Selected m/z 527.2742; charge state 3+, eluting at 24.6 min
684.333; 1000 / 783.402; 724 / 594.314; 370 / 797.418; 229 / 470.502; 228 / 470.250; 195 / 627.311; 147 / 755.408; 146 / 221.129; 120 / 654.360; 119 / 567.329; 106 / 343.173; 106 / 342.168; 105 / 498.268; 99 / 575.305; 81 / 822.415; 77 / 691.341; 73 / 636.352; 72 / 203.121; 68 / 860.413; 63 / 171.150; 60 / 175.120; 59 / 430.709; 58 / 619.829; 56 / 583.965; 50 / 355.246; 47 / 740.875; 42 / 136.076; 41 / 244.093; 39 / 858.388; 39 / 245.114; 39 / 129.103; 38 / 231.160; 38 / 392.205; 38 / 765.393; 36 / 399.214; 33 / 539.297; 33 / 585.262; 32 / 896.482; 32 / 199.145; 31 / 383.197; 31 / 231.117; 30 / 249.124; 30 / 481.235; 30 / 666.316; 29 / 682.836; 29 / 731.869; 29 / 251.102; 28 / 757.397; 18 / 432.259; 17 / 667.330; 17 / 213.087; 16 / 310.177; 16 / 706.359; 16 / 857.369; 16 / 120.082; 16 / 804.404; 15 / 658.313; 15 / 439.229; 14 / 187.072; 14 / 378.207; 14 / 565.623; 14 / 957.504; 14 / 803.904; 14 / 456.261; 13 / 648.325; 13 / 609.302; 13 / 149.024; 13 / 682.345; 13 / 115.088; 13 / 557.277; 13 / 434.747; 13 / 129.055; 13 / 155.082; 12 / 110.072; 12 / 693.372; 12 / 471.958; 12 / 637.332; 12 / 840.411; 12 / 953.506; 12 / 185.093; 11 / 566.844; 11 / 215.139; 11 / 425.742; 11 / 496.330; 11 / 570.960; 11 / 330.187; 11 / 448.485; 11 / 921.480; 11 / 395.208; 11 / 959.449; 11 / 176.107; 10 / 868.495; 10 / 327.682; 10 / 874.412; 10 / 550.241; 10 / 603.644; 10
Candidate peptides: {"VVRPDSELGERPPE": "99%"}
PTMs: none; Formula: C67H110N20O24; Share of listed intensity explained: 61%; Cleavages seen: 11 of 13; From protein: Reticulocalbin-1 (RCN1, Q15293); Location: 38-51; Precursor neutral mass: 1578.801 Da
Annotated peaks: 684.333 = y6; 783.402 = b7; 797.418 = y7; 627.311 = y5; 755.408 = a7; 654.360 = b6; 567.329 = b5; 343.173 = GER internal; 342.168 = y3; 498.268 = y4; 691.341 = y12^2+; 636.352 = b6-H2O; 171.150 = a2; 619.829 = b11^2+; 355.246 = b3; 740.875 = y13^2+; 245.114 = y2; 392.205 = b7^2+; 765.393 = b7-H2O; 399.214 = y7^2+; 896.482 = b8; 199.145 = b2; 383.197 = b7-H2O^2+; 666.316 = y6-H2O; 731.869 = y13-H2O^2+; 213.087 = PD internal; 187.072 = GE internal; 456.261 = LGER internal; 609.302 = y5-H2O; 637.332 = b6-NH3; 953.506 = b9; 185.093 = PD-CO internal; 868.495 = a8; 327.682 = b6^2+

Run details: Species of origin: Homo sapiens. MS2 fragmentation method: HCD.